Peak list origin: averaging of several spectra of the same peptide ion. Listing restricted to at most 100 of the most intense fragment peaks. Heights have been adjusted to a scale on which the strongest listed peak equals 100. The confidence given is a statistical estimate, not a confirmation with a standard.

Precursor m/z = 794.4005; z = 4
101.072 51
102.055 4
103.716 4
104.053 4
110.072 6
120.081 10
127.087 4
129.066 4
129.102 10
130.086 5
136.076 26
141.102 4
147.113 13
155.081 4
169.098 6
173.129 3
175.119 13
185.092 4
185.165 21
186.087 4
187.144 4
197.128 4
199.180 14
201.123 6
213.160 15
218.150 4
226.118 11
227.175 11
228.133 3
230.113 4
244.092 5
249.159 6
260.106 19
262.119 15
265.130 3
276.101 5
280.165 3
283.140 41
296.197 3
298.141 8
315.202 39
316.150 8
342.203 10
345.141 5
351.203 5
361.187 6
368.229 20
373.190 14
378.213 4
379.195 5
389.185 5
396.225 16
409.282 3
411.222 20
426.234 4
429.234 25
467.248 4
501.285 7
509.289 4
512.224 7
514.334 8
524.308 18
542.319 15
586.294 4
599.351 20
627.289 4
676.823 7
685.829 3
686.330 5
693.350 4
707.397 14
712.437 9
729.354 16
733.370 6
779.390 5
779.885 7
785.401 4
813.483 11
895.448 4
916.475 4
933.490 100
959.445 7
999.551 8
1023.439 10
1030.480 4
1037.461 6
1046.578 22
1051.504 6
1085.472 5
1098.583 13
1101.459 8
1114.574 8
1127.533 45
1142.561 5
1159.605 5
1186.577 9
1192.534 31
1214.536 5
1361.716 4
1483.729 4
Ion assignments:
| m/z | ion |
|---|---|
| 101.072 | immonium Q |
| 102.055 | immonium E |
| 129.102 | y1-H2O |
| 130.086 | y1-NH3 |
| 136.076 | immonium Y |
| 147.113 | y1 |
| 185.165 | a2 |
| 201.123 | y2-NH3 |
| 213.160 | b2 |
| 218.150 | y2 |
| 315.202 | y3 |
| 342.203 | b3 |
| 426.234 | y4-NH3 |
| 599.351 | y6 |
| 686.330 | b13²⁺ |
| 712.437 | y7 |
| 813.483 | y8 |
| 999.551 | y10 |
| 1114.574 | y11 |
Rank 1: VLEN(deam)AEGDRTTPSIIAYTQDGETLVGQPAK
Reliability: 0.85
Lower-ranked matches: VLENAEGDRTTPSIIAYTQ(deam)DGETLVGQPAK (prob. 0.05)
The fragments leave the site open.
Formula: C136H220N36O51
Calculated mass: 3173.5728 Da
Explained intensity: 25%
Bond coverage: 11 of 29
Protein match: Chaperone protein DnaK (dnaK, P0A6Y8)
Location: 26-55
Species: Escherichia coli
Stretches of unproven order: V1-L2, N4-S13, I14-Q19, G21-E22, V25-Q27

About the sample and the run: The sample comes from Escherichia coli. The experiment used HCD for fragmentation.